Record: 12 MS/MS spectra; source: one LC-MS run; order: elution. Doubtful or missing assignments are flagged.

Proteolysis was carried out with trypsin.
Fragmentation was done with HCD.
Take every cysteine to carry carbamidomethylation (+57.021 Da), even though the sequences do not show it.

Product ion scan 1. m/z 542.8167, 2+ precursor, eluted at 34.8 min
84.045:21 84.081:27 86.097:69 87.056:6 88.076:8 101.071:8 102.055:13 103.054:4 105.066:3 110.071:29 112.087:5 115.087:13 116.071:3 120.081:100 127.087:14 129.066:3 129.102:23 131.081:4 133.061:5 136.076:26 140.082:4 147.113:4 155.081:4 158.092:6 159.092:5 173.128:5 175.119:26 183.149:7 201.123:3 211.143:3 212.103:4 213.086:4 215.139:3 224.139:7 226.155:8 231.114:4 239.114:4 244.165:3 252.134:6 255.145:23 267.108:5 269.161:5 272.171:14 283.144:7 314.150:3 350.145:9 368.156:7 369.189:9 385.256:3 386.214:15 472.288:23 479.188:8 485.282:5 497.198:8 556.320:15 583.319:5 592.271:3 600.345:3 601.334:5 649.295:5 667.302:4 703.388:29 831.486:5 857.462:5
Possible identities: {"TLRNQSPLR": "70%"}
Peak labels:
84.045 21 Imm-Q-NH3
84.081 27 ?
86.097 69 Imm-L/I
87.056 6 Imm-N
88.076 8 ?
101.071 8 Imm-Q
102.055 13 ?
103.054 4 ?
105.066 3 ?
110.071 29 ?
112.087 5 Imm-R-NH3
115.087 13 ?
116.071 3 ?
120.081 100 ?
127.087 14 ?
129.066 3 ?
129.102 23 ?
131.081 4 ?
133.061 5 ?
136.076 26 ?
140.082 4 ?
147.113 4 ?
155.081 4 ?
158.092 6 y1-NH3
159.092 5 ?
173.128 5 ?
175.119 26 y1
183.149 7 ?
201.123 3 ?
211.143 3 ?
212.103 4 ?
213.086 4 ?
215.139 3 b2
224.139 7 ?
226.155 8 ?
231.114 4 ?
239.114 4 ?
244.165 3 ?
252.134 6 ?
255.145 23 ?
267.108 5 ?
269.161 5 ?
272.171 14 ?
283.144 7 ?
314.150 3 ?
350.145 9 ?
368.156 7 ?
369.189 9 ?
385.256 3 y3
386.214 15 ?
472.288 23 y4
479.188 8 ?
485.282 5 b4
497.198 8 ?
556.320 15 ?
583.319 5 y5-NH3
592.271 3 ?
600.345 3 y5
601.334 5 ?
649.295 5 ?
667.302 4 ?
703.388 29 ?
831.486 5 ?
857.462 5 ?

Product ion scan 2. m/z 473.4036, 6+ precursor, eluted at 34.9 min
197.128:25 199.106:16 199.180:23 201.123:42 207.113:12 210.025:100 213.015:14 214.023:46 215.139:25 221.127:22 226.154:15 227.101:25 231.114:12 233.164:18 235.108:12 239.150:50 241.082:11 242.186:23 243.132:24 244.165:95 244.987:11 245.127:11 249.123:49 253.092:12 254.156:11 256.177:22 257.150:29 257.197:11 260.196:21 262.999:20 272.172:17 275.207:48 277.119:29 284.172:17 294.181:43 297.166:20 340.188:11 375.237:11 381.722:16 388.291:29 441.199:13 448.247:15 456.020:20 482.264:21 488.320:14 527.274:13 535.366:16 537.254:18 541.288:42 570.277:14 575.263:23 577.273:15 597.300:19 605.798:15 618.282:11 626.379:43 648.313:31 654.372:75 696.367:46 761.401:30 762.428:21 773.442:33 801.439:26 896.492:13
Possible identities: no peptide assigned

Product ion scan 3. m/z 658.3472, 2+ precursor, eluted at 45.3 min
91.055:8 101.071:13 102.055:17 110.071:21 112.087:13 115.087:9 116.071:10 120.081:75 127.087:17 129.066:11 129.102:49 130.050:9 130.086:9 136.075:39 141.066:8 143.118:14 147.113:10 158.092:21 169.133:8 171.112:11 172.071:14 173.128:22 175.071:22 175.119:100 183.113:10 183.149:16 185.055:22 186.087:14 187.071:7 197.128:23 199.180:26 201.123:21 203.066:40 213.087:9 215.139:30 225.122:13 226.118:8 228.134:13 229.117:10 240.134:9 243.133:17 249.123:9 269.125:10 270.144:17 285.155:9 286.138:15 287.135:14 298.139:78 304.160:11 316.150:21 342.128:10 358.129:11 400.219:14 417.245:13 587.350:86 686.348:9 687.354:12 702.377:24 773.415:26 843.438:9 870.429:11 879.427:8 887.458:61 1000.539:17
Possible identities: {"LSDINGELEAVR": "60%"}
Peak labels:
91.055 8 ?
101.071 13 ?
102.055 17 Imm-E
110.071 21 ?
112.087 13 Imm-R-NH3
115.087 9 ?
116.071 10 ?
120.081 75 ?
127.087 17 ?
129.066 11 ?
129.102 49 ?
130.050 9 ?
130.086 9 ?
136.075 39 ?
141.066 8 ?
143.118 14 ?
147.113 10 ?
158.092 21 y1-NH3
169.133 8 ?
171.112 11 ?
172.071 14 ?
173.128 22 a2
175.071 22 ?
175.119 100 y1
183.113 10 b2-H2O
183.149 16 ?
185.055 22 ?
186.087 14 ?
187.071 7 ?
197.128 23 ?
199.180 26 ?
201.123 21 b2
203.066 40 ?
213.087 9 ?
215.139 30 ?
225.122 13 ?
226.118 8 ?
228.134 13 ?
229.117 10 ?
240.134 9 ?
243.133 17 ?
249.123 9 ?
269.125 10 ?
270.144 17 ?
285.155 9 ING internal
286.138 15 ?
287.135 14 ?
298.139 78 b3-H2O
304.160 11 ?
316.150 21 b3
342.128 10 ?
358.129 11 ?
400.219 14 ?
417.245 13 ?
587.350 86 y5
686.348 9 ?
687.354 12 ?
702.377 24 ?
773.415 26 y7
843.438 9 ?
870.429 11 y8-NH3
879.427 8 ?
887.458 61 y8
1000.539 17 y9

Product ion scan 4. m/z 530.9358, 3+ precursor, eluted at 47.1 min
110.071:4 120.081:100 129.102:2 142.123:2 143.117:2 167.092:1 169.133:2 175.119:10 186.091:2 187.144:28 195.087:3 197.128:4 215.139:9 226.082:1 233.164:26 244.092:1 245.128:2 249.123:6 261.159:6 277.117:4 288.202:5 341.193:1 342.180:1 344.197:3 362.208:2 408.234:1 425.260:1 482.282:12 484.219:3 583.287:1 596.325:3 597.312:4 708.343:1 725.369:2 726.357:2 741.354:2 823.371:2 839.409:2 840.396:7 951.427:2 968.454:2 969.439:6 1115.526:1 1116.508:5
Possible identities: {"FKKAM[+15.9949]EDYHLHR": "40%"}
Peak labels:
110.071 4 Imm-H
120.081 100 Imm-F
129.102 2 ?
142.123 2 ?
143.117 2 ?
167.092 1 ?
169.133 2 ?
175.119 10 y1
186.091 2 ?
187.144 28 ?
195.087 3 ?
197.128 4 ?
215.139 9 ?
226.082 1 ?
233.164 26 ?
244.092 1 ?
245.128 2 ?
249.123 6 ?
261.159 6 ?
277.117 4 ?
288.202 5 ?
341.193 1 ?
342.180 1 ?
344.197 3 ?
362.208 2 ?
408.234 1 y3-NH3
425.260 1 y3
482.282 12 ?
484.219 3 ?
583.287 1 ?
596.325 3 ?
597.312 4 ?
708.343 1 ?
725.369 2 ?
726.357 2 ?
741.354 2 ?
823.371 2 y6-NH3
839.409 2 ?
840.396 7 y6
951.427 2 y7-H2O
968.454 2 ?
969.439 6 y7
1115.526 1 ?
1116.508 5 y8
Probably co-isolated: FLTLFENENGHIR (3+), giving b2 261.16, y2 288.20, b3 362.21, y4 482.28, y5 596.33, y6 725.37, y7 839.41, y8 968.45, y9 1115.53

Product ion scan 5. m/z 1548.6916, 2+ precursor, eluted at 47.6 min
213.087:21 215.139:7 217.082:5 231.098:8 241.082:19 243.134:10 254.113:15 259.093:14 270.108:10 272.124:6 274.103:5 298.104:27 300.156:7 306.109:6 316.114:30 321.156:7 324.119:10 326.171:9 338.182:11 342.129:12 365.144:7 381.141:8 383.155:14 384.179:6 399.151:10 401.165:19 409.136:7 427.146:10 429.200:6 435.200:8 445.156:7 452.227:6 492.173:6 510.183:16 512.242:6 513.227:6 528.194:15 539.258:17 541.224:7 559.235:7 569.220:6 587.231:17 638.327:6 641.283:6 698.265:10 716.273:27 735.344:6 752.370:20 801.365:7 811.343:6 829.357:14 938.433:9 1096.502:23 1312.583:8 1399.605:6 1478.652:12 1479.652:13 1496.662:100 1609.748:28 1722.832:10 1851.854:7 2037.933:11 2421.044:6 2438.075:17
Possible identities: no confident match

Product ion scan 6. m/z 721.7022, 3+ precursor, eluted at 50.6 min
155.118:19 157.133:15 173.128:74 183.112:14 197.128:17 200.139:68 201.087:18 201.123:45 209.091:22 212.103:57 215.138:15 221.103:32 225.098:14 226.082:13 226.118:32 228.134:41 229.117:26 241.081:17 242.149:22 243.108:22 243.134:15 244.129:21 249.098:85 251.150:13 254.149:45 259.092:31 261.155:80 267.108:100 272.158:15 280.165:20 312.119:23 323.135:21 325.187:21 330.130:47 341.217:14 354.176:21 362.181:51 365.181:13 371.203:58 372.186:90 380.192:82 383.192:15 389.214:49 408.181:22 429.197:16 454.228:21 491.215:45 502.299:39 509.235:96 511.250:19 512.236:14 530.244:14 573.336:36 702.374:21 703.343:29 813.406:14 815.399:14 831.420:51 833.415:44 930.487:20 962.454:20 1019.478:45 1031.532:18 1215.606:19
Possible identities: {"EHLEPNLEGLTVEEAIQNK": "99%"}
Mods: none
Calculated monoisotopic mass: 2162.0855 Da
Error: -0.3 ppm
Share of listed intensity explained: 82%
Cleavages seen: 14 of 18
Peak labels:
155.118 19 ?
157.133 15 ?
173.128 74 TV-CO internal
183.112 14 TV-H2O internal
197.128 17 LT-H2O internal
200.139 68 NL-CO internal
201.087 18 EA internal
201.123 45 TV internal
209.091 22 ?
212.103 57 PN internal
215.138 15 LT internal
221.103 32 ?
225.098 14 ?
226.082 13 ?
226.118 32 ?
228.134 41 NL internal
229.117 26 VE internal
241.081 17 EE-H2O internal
242.149 22 IQ internal
243.108 22 QN internal
243.134 15 LE internal
244.129 21 y2-NH3
249.098 85 b2-H2O
251.150 13 HL internal
254.149 45 GLT-H2O internal
259.092 31 EE internal
261.155 80 y2
267.108 100 b2
272.158 15 GLT internal
280.165 20 ?
312.119 23 EEA-H2O internal
323.135 21 ?
325.187 21 PNL internal
330.130 47 EEA internal
341.217 14 ?
354.176 21 ?
362.181 51 b3-H2O
365.181 13 ?
371.203 58 y3-H2O
372.186 90 y3-NH3
380.192 82 b3
383.192 15 ?
389.214 49 y3
408.181 22 ?
429.197 16 VEEA internal
454.228 21 LEPN internal
491.215 45 ?
502.299 39 y4
509.235 96 b4
511.250 19 PNLEG internal
512.236 14 ?
530.244 14 ?
573.336 36 y5
702.374 21 y6
703.343 29 ?
813.406 14 y7-H2O
815.399 14 b7-H2O
831.420 51 y7
833.415 44 b7
930.487 20 y8
962.454 20 b8
1019.478 45 b9
1031.532 18 y9
1215.606 19 b11-H2O

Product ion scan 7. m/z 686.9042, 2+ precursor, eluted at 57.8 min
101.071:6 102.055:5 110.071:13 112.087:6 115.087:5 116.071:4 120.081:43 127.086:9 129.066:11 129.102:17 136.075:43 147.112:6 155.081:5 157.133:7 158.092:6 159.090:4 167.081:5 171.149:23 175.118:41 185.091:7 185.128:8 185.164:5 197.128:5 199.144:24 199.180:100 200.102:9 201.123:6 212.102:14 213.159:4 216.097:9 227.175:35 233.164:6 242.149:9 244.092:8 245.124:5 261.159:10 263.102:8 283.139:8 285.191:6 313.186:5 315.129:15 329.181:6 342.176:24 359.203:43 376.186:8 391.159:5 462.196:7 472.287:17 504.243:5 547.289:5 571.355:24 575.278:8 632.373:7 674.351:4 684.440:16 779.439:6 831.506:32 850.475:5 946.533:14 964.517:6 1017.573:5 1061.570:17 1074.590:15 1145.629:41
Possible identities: {"VVIPNAFGLSSLR": "90%"}
Mods: none
Calculated monoisotopic mass: 1371.7874 Da
Error: +4.7 ppm
Share of listed intensity explained: 22%
Cleavages seen: 7 of 12
Peak labels:
101.071 6 ?
102.055 5 ?
110.071 13 ?
112.087 6 Imm-R-NH3
115.087 5 ?
116.071 4 ?
120.081 43 Imm-F
127.086 9 ?
129.066 11 ?
129.102 17 ?
136.075 43 ?
147.112 6 ?
155.081 5 ?
157.133 7 ?
158.092 6 y1-NH3
159.090 4 ?
167.081 5 ?
171.149 23 a2
175.118 41 y1
185.091 7 ?
185.128 8 ?
185.164 5 ?
197.128 5 ?
199.144 24 b2
199.180 100 ?
200.102 9 ?
201.123 6 ?
212.102 14 ?
213.159 4 ?
216.097 9 ?
227.175 35 ?
233.164 6 ?
242.149 9 ?
244.092 8 ?
245.124 5 ?
261.159 10 ?
263.102 8 ?
283.139 8 PNA internal
285.191 6 ?
313.186 5 ?
315.129 15 ?
329.181 6 ?
342.176 24 ?
359.203 43 ?
376.186 8 ?
391.159 5 ?
462.196 7 ?
472.287 17 ?
504.243 5 ?
547.289 5 ?
571.355 24 ?
575.278 8 ?
632.373 7 y6
674.351 4 ?
684.440 16 ?
779.439 6 y7
831.506 32 ?
850.475 5 y8
946.533 14 ?
964.517 6 y9
1017.573 5 ?
1061.570 17 y10
1074.590 15 ?
1145.629 41 ?
Probably co-isolated: IIAGADFIVIPSR (2+), giving b2 227.18, y3 359.20, y4 472.29, y5 571.36, y6 684.44, y7 831.51, y8 946.53, y9 1017.57, y10 1074.59, y11 1145.63

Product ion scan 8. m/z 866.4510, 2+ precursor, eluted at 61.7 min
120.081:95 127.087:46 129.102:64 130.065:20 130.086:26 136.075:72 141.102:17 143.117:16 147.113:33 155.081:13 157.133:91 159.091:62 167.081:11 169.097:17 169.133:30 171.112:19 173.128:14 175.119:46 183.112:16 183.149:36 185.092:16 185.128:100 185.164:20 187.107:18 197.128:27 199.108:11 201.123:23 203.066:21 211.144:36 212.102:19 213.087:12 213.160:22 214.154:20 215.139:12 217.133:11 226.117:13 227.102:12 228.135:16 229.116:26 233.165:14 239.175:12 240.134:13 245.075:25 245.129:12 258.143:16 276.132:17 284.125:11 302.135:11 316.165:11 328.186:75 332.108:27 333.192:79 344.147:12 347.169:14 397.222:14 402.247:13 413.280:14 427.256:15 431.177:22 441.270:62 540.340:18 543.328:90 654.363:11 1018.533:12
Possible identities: {"ALVSDEVFQAEPIWK": "75%"}
Peak labels:
120.081 95 Imm-F
127.087 46 ?
129.102 64 y1-H2O
130.065 20 ?
130.086 26 y1-NH3
136.075 72 ?
141.102 17 ?
143.117 16 ?
147.113 33 y1
155.081 13 ?
157.133 91 a2
159.091 62 Imm-W
167.081 11 ?
169.097 17 ?
169.133 30 ?
171.112 19 ?
173.128 14 ?
175.119 46 ?
183.112 16 ?
183.149 36 ?
185.092 16 ?
185.128 100 b2
185.164 20 ?
187.107 18 ?
197.128 27 ?
199.108 11 ?
201.123 23 ?
203.066 21 ?
211.144 36 ?
212.102 19 ?
213.087 12 ?
213.160 22 ?
214.154 20 ?
215.139 12 ?
217.133 11 ?
226.117 13 ?
227.102 12 ?
228.135 16 ?
229.116 26 ?
233.165 14 ?
239.175 12 ?
240.134 13 ?
245.075 25 ?
245.129 12 ?
258.143 16 ?
276.132 17 ?
284.125 11 VSD-H2O internal
302.135 11 VSD internal
316.165 11 y2-NH3
328.186 75 ?
332.108 27 SDE internal
333.192 79 y2
344.147 12 DEV internal
347.169 14 FQA internal
397.222 14 PIW internal
402.247 13 ?
413.280 14 ?
427.256 15 ?
431.177 22 VSDE internal
441.270 62 ?
540.340 18 ?
543.328 90 y4
654.363 11 y5-H2O
1018.533 12 y8

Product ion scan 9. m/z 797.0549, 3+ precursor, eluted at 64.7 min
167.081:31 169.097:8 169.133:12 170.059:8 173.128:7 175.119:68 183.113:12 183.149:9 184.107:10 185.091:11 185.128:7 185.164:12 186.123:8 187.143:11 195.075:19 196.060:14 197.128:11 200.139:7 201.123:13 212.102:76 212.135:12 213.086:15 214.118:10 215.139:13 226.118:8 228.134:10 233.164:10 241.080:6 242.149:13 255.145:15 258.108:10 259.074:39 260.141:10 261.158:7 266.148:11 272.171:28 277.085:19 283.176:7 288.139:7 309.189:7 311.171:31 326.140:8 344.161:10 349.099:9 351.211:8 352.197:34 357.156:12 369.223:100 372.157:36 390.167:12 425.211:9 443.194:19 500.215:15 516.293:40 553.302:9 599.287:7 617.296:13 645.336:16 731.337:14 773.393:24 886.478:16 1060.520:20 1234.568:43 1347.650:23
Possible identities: unidentified

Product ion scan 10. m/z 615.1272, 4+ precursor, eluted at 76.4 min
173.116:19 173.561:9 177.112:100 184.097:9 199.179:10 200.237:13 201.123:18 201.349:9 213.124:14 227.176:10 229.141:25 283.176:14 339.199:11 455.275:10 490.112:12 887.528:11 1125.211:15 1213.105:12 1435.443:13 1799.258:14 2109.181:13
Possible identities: no peptide assigned

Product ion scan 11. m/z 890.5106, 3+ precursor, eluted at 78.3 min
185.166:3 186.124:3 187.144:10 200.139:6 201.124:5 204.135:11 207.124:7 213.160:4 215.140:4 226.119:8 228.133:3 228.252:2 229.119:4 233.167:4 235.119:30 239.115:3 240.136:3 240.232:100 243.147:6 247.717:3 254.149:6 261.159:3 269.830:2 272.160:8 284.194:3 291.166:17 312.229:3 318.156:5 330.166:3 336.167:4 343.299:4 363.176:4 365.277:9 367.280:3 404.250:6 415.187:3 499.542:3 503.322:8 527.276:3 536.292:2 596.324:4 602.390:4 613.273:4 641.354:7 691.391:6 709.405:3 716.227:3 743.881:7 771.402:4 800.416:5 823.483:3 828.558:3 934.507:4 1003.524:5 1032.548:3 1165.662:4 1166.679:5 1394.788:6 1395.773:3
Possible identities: unknown

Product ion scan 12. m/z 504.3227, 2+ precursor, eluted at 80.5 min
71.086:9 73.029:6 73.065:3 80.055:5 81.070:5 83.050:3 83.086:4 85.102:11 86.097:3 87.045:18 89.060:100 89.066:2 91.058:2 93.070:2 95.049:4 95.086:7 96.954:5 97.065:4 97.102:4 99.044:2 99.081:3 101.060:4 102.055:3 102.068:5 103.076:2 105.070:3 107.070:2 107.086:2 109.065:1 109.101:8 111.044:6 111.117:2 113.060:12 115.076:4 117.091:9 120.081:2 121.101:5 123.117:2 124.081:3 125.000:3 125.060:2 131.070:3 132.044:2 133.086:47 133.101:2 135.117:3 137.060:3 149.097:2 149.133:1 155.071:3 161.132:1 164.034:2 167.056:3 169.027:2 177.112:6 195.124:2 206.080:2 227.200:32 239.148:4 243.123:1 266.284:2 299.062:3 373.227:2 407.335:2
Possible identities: no peptide assigned